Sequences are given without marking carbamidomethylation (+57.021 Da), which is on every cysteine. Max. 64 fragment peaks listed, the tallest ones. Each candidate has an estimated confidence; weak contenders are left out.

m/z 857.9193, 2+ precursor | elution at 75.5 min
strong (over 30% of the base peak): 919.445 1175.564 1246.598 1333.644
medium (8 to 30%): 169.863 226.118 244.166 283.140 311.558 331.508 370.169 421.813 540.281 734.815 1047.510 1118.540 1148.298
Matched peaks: 226.118 is internal-PQ, 283.140 is internal-GPQ, 370.169 is internal-GPQS, 540.281 is b6, 919.445 is y8, 1047.510 is b12, 1118.540 is y10, 1175.564 is y11, 1246.598 is y12, 1333.644 is y13
Sequence: VGPQSAGAQPGPICYGR
Confidence: probable
Chemical formula: C73H115N23O23S
Calculated mass: 1713.8257 Da
Error: -1.0 ppm
Bonds covered: 6 of 16
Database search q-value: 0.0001

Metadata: The origin of the sample is Aquifex aeolicus. Protease for the digest: trypsin. Fragmentation by HCD; spectra measured on Q Exactive.